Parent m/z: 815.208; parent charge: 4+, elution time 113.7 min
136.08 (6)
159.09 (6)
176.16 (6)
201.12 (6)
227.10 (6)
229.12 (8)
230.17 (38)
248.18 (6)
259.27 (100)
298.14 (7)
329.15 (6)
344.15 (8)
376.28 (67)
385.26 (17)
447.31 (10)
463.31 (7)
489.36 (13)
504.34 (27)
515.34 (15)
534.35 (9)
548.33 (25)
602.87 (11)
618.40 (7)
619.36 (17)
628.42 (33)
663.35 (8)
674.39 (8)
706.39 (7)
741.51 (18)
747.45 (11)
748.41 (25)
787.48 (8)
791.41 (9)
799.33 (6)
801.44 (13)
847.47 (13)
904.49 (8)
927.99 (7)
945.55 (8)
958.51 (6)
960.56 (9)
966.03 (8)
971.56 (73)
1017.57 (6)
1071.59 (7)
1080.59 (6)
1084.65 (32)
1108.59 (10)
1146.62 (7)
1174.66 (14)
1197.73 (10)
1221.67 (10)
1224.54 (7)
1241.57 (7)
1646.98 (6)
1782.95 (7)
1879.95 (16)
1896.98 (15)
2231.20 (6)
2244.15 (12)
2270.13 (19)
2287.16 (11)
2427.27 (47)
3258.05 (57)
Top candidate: [+229.1629]-TAILIDDIIDTAGTITLAAN[+0.9840]ALVEN[+0.9840]GAK[+229.1629], highly likely
Modifications: a TMT 6/10/11-plex tag on the N-terminus, deamidation on N20, deamidation on N25 and a TMT 6/10/11-plex tag on K28 | Explained intensity: 40% | Protein: Ribose-phosphate pyrophosphokinase (prs, P14193) | Location: 219-246
Assignments: [(230.17, "tag ion"), (329.15, "AAN[+0.9840]A internal"), (344.15, "IDD internal"), (376.28, "y1"), (447.31, "y2"), (504.34, "y3"), (515.34, "b3"), (619.36, "y4"), (628.42, "b4"), (741.51, "b5"), (748.41, "y5"), (847.47, "y6"), (960.56, "y7"), (971.56, "b7"), (1084.65, "b8"), (1146.62, "y9"), (1197.73, "b9")]

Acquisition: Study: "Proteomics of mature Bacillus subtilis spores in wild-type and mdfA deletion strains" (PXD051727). Derived from Bacillus subtilis PY79. Recorded for this sample: strain: PY79; material: mature spores; extract: high pH reversed-phase peptide fraction; fraction: 4. Cleaved with trypsin. The instrument in this experiment was Orbitrap Fusion.